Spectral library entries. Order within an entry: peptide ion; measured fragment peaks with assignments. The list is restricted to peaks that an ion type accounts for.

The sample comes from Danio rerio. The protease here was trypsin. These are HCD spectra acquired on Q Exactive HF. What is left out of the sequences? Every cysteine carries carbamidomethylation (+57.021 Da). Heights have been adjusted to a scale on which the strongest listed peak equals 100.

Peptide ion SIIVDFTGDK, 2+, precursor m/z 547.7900
147.1124 15 y1
173.1286 100 a2
185.1646 10 IV-CO internal
199.1806 56 II-CO internal
201.1238 37 b2
213.1593 8 IV internal
227.1756 41 II internal
314.2086 13 b3
319.1615 7 y3
420.2091 8 y4
567.2881 16 y5
682.3113 39 y6
781.3648 40 y7
894.4542 58 y8
Confidence: near certain

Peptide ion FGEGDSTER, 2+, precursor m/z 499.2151
175.1196 17 y1
177.1021 18 a2
187.0725 11 GE internal
205.0981 40 b2
492.2424 31 y4
607.2694 12 y5
664.2963 58 y6
793.3296 25 y7
850.3548 100 y8
Confidence: near certain

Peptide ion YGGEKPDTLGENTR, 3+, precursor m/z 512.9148
221.0920 13 b2
565.7940 18 y10(2+)
576.2722 100 y5
658.8196 20 y12(2+)
687.3293 40 y13(2+)
689.3538 16 y6
790.4010 20 y7
848.3806 25 b8
1002.4899 68 y9
Confidence: near certain

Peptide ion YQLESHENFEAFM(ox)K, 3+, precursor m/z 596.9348
147.1131 29 y1
230.1506 17 y2-CH4SO
264.1325 17 a2
275.1031 41 b2-NH3
276.1372 17 y2-H2O
292.1280 93 b2
294.1483 25 y2
377.2180 23 a3
448.2566 21 y4-CH4SO
512.2549 31 y4
584.7569 31 y9(2+)
628.2753 19 y10(2+)
641.3013 20 y5
683.7888 18 y11-H2O(2+)
717.3389 63 y12-CH4SO(2+)
717.8468 69 y12-CH4SO(2+) isotope
724.3696 16 y6-CH4SO
749.3376 99 y12(2+)
749.8409 100 y12(2+) isotope
804.8561 82 y13-NH3(2+)
967.4481 21 y8-CH4SO
1031.4581 35 y8
Confidence: near certain